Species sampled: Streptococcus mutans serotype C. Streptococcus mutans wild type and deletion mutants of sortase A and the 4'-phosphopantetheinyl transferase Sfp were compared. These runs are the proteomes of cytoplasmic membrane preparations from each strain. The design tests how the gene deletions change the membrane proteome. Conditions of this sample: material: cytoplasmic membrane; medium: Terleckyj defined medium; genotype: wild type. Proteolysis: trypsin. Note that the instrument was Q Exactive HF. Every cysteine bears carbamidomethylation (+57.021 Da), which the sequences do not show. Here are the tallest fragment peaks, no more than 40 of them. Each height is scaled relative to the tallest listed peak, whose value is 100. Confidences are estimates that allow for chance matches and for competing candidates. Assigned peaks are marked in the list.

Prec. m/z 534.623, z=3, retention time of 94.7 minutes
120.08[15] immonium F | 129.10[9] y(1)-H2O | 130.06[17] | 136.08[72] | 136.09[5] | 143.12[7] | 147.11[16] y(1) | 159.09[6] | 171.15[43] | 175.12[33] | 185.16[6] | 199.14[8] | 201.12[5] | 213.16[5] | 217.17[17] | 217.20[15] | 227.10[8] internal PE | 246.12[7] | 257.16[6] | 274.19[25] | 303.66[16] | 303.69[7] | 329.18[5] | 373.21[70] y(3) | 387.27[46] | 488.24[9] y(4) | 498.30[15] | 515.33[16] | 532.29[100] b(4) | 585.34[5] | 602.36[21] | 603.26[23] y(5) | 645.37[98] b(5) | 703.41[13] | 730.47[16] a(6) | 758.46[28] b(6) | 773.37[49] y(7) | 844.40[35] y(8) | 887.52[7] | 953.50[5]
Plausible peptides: {"RFLDLLAGIDDPEK": "99%"}
Formula: C72H116N18O23
Calculated mass: 1600.8461 Da
Explained intensity: 52%
Bonds covered: 8 of 13
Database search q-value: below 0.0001
Protein's organism: Streptococcus mutans
Order taken from the database: R1-D4, G8-I9, P12-E13